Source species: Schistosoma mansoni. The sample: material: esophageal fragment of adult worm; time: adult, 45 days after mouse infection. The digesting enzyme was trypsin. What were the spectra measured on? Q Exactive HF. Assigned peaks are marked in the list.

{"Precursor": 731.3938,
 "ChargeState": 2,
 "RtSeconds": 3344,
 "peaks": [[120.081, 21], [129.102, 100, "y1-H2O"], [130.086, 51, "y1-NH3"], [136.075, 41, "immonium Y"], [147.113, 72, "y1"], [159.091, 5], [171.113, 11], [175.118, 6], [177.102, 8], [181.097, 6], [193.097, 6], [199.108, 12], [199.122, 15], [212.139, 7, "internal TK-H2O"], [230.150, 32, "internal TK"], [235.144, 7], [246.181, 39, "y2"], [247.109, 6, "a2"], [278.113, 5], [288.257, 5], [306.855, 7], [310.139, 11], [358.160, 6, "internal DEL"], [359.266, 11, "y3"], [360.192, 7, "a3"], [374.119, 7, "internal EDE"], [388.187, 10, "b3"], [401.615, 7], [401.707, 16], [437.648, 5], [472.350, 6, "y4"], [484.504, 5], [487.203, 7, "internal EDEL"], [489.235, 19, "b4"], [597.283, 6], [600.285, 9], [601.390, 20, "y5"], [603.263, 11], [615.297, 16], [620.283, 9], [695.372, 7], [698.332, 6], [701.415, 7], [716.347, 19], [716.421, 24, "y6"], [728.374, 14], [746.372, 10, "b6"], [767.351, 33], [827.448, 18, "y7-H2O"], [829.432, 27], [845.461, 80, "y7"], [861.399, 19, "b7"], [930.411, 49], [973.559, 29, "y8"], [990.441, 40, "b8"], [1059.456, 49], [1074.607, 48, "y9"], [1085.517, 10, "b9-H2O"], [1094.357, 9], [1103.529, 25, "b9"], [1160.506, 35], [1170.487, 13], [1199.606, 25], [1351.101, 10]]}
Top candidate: [-17.0265]-QYITKEDELLVK (confidence 0.99)
Mods: cyclisation to pyroglutamate on the N-terminus | Chemical formula: C67H108N14O22 | Calculated monoisotopic mass: 1460.7763 Da | Share of listed intensity explained: 59% | Backbone bonds with an ion: 9 of 11 | Order not shown by the fragments: Q1-I3
Probably co-isolated: GFPTEYFC[+57.0215]TSPR [z=2] - 175.118 is y1; 620.283 is y5; 767.351 is y6; 930.411 is y7; 1059.456 is y8; 1160.506 is y9